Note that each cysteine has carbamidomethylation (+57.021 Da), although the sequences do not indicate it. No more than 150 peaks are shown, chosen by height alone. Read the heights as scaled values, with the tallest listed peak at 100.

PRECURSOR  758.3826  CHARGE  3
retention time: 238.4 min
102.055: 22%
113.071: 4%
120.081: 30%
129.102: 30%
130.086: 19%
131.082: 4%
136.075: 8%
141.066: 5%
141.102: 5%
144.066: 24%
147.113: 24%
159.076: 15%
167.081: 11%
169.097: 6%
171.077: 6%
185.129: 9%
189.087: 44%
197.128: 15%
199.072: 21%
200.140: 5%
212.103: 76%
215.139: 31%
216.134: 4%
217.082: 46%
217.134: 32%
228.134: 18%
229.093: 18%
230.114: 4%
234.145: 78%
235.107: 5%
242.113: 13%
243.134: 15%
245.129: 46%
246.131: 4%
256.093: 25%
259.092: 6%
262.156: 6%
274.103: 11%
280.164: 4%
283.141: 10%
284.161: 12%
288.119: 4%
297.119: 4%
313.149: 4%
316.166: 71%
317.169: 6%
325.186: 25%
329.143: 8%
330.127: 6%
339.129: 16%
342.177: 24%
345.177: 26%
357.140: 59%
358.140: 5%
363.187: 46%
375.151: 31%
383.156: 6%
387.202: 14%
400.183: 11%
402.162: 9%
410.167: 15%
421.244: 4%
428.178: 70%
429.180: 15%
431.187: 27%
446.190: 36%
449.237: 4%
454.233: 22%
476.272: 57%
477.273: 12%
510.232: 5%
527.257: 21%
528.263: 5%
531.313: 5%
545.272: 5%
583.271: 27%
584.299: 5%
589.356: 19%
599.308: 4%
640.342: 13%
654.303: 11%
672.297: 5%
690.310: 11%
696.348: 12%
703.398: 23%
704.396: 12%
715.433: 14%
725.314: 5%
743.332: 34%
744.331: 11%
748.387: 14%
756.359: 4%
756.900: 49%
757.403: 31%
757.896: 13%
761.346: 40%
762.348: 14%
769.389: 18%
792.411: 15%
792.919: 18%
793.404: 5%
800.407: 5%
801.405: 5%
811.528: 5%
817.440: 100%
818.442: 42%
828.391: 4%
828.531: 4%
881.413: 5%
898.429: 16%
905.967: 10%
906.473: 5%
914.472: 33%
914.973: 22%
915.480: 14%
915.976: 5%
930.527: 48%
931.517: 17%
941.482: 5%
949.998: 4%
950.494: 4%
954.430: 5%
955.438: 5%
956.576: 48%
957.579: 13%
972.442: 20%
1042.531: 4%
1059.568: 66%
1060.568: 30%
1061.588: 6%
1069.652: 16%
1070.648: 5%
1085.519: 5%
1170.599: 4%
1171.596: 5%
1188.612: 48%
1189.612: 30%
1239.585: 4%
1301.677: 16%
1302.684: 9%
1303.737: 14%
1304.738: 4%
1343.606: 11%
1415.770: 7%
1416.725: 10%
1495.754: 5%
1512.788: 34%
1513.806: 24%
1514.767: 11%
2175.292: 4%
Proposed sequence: DTGTAPFAPNLEEINNILESK
Probability correct: 0.99
Formula: C99H157N25O36; Calculated monoisotopic mass: 2272.1223 Da; Error: +1.6 ppm; Explained intensity: 75%; Bonds covered: 17 of 20; Protein match: Cordon-bleu protein-like 1 (COBLL1, Q53SF7); Location: 832-852; Protein's organism: Homo sapiens; Measured neutral mass: 2272.126 Da; Order taken from the database: D1-T2, P6-F7, P9-N10
Interpreted peaks: 102.055 imm(E), 120.081 imm(F), 129.102 y1-18, 130.086 y1-17, 131.082 TG-28 internal, 141.066 TG-18 internal, 141.102 AP-28 internal, 147.113 y1, 159.076 TG internal, 169.097 AP internal, 189.087 a2, 199.072 b2-18, 200.140 NL-28 internal, 212.103 PN internal, 215.139 LE-28 internal, 216.134 y2-18, 217.082 b2, 217.134 PF-28 internal, 228.134 NL internal, 229.093 NN internal, 230.114 GTA internal, 234.145 y2, 243.134 LE internal, 245.129 PF internal, 246.131 PF internal M+1, 256.093 b3-18, 259.092 EE internal, 274.103 b3, 283.141 APN internal, 316.166 APF internal, 317.169 APF internal M+1, 325.186 PNL internal, 342.177 INN internal, 345.177 y3-18, 357.140 b4-18, 358.140 b4-18 M+1, 363.187 y3, 375.151 b4, 387.202 APFA internal, 428.178 b5-18, 429.180 b5-18 M+1, 446.190 b5, 454.233 PNLE internal, 476.272 y4, 477.273 y4 M+1, 527.257 PFAPN internal, 528.263 PFAPN internal M+1, 583.271 PNLEE internal, 589.356 y5, 640.342 PFAPNL internal, 672.297 b7-18, 690.310 b7, 703.398 y6, 704.396 y6 M+1, 743.332 b8-18, 744.331 b8-18 M+1, 748.387 y13-17(2+), 761.346 b8, 762.348 b8 M+1, 792.411 y14(2+), 792.919 y14(2+) M+1, 800.407 y7-17, 817.440 y7, 818.442 y7 M+1, 905.967 y16-17(2+), 906.473 y16-17(2+) M+1, 914.472 y16(2+), 914.973 y16(2+) M+1, 915.480 y16(2+) M+2, 915.976 y16(2+) M+3, 930.527 y8, 941.482 y17-17(2+), 949.998 y17(2+), 950.494 y17(2+) M+1, 954.430 b10-18, 955.438 b10-18 M+1, 972.442 b10, 1059.568 y9, 1060.568 y9 M+1, 1085.519 b11, 1170.599 y10-18, 1171.596 y10-18 M+1, 1188.612 y10, 1189.612 y10 M+1, 1343.606 b13, 1495.754 y13-17, 1512.788 y13

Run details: The sample is from Homo sapiens. Sample conditions: material: cell line; strain: TOV112DR. Digestion was done with trypsin. Fragment ions were generated by HCD.